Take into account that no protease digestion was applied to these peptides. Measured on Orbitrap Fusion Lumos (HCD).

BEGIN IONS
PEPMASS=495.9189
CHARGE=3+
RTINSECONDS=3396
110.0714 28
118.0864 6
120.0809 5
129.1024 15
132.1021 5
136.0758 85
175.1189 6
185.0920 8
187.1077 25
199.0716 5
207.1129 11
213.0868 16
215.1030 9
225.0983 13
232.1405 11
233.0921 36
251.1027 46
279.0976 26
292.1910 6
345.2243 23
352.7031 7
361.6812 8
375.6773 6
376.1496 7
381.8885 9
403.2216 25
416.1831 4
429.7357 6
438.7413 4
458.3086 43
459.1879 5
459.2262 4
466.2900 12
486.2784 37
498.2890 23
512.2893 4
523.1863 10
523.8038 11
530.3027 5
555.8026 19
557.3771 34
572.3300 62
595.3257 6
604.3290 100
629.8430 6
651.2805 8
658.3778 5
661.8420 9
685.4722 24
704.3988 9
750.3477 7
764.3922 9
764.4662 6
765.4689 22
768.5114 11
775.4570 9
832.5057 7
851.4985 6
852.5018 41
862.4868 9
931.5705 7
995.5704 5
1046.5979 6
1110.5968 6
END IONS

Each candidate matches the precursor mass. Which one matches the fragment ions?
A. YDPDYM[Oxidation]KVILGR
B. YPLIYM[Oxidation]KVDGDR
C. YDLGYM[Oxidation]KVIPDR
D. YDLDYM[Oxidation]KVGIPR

A, i.e. YDPDYM[Oxidation]KVILGR. Matched b and y ions stand at 15 for A, 2 for B, 4 for C and 4 for D.

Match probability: 99%
What each peak is: 136.0758 (Y immonium), 175.1189 (y(1)), 185.0920 (DP-28 internal), 213.0868 (DP internal), 232.1405 (y(2)), 251.1027 (a(2)), 279.0976 (b(2)), 345.2243 (y(3)), 376.1496 (b(3)), 403.2216 (y(10)(3+)), 458.3086 (y(4)), 466.2900 (y(8)-64(2+)), 498.2890 (y(8)(2+)), 523.1863 (PDYM[Oxidation] internal), 523.8038 (y(9)-64(2+)), 555.8026 (y(9)(2+)), 557.3771 (y(5)), 572.3300 (y(10)-64(2+)), 595.3257 (y(10)-18(2+)), 604.3290 (y(10)(2+)), 629.8430 (y(11)-64(2+)), 651.2805 (PDYM[Oxidation]K internal), 661.8420 (y(11)(2+)), 685.4722 (y(6)), 750.3477 (PDYM[Oxidation]KV internal), 768.5114 (y(7)-64), 832.5057 (y(7)), 931.5705 (y(8)-64), 995.5704 (y(8)), 1046.5979 (y(9)-64), 1110.5968 (y(9))